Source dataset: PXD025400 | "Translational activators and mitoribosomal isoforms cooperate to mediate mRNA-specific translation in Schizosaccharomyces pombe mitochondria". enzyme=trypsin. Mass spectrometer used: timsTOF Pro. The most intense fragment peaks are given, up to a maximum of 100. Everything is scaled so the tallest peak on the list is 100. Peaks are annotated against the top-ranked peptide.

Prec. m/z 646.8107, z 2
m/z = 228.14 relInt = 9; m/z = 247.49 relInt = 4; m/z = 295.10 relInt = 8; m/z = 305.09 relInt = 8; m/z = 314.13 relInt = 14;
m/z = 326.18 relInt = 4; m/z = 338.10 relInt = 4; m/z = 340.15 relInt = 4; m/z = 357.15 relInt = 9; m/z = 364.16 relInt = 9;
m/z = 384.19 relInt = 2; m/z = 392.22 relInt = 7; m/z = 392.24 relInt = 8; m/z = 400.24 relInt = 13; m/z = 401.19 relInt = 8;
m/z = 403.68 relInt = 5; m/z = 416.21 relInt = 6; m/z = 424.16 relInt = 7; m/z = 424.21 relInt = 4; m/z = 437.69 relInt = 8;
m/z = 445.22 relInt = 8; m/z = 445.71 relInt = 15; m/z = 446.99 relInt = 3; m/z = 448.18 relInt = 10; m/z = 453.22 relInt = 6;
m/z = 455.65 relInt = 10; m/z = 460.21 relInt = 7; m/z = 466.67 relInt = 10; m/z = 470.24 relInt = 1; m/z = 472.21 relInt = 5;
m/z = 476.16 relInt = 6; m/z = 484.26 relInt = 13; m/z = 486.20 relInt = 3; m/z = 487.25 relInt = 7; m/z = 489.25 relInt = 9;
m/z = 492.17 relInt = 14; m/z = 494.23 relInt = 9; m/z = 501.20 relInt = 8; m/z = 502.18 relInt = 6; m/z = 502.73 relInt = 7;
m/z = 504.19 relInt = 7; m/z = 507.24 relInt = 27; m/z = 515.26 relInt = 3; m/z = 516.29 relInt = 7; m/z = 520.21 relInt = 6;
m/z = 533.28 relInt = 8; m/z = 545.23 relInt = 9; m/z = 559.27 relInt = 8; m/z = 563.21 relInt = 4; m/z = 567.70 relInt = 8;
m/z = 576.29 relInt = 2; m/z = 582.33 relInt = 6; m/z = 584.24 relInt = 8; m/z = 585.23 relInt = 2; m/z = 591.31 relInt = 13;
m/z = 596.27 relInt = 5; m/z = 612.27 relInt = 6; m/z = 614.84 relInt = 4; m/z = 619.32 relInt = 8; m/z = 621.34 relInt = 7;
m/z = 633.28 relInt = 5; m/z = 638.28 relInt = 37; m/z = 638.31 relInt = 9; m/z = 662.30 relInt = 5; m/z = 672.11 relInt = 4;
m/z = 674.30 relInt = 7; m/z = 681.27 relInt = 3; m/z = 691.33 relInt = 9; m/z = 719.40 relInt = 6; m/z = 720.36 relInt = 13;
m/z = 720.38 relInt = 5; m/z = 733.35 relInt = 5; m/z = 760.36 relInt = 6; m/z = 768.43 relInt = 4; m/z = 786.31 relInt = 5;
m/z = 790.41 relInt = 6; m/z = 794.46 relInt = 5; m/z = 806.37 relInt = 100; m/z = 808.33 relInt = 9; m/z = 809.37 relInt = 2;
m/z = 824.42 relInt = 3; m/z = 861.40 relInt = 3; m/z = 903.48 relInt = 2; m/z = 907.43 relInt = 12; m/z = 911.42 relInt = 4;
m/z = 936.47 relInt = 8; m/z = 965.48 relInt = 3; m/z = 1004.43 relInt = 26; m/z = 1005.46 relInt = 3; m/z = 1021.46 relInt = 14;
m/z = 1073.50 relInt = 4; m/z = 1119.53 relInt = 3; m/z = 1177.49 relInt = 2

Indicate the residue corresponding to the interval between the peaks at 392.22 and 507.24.
It works out to 115.02, which fits aspartate (D) (residue mass 115.03).

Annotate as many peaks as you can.
| m/z | ion |
|---|---|
| 806.37 | y8 |
| 638.28 | y6 |
| 507.24 | y5 |
| 1004.43 | y10-NH3 |
| 1021.46 | y10 |
| 907.43 | y9 |
| 638.31 | precursor-NH3^2 |
| 559.27 | y11-NH3^2 |
| 401.19 | int TPAM |
| 445.22 | y9-H2O^2 |
| 502.73 | y10-NH3^2 |
| 392.22 | y4 |
| 487.25 | b5 |
| 403.68 | y8^2 |
| 384.19 | int NTPA |

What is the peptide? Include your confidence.
1) SALNTPAMDSSAK [99%]

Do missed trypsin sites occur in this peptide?
Count: 0.

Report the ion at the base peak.
m/z: 806.37 | Ion: y8 | Description: the last 8 residues (PAMDSSAK), charge 1+

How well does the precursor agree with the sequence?
Theory gives m/z 646.8112; the error is then -0.7 ppm.